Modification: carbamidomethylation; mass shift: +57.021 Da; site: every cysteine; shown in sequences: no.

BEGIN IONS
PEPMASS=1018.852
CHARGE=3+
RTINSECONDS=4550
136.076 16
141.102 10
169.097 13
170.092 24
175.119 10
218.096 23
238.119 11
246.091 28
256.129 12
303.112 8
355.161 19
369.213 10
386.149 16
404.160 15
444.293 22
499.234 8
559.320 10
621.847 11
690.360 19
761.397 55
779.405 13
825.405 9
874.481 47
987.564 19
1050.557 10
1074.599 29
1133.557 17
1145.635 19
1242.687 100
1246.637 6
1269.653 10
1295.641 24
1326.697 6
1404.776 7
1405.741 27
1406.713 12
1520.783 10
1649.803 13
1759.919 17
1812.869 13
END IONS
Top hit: NMGTIGGVISHLDPAADYPASLIAMDAVVR - very strong
Mods: none; Monoisotopic mass: 3053.5314 Da; Explained intensity: 87%; Backbone bonds with an ion: 17 of 29; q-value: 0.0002; Residues whose order the peaks leave open: N1-M2, G6-D13, P14-A16, A27-V29
Fragment ions:
136.076,immonium Y
141.102,int PA-CO
169.097,int PA
175.119,y1
218.096,a2
238.119,int PAS-H2O
246.091,b2
256.129,int PAS
303.112,b3
355.161,int DPAA
369.213,int PASL
386.149,b4-H2O
404.160,b4
444.293,y4
499.234,b5-H2O
559.320,y5
621.847,y12++
690.360,y6
761.397,y7
825.405,b17++
874.481,y8
987.564,y9
1074.599,y10
1145.635,y11
1242.687,y12
1269.653,y25++
1295.641,b13
1405.741,y13
1520.783,y14
1649.803,b17
1759.919,y17
1812.869,b18

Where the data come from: The sample: organism: Metallosphaera javensis and Candidatus Micrarchaeota ARM-1; material: whole cells; treatment: co-culture with symbiont ARM-1. Peptides were generated by digestion with trypsin. Fragmentation by HCD; spectra measured on Orbitrap Exploris 480.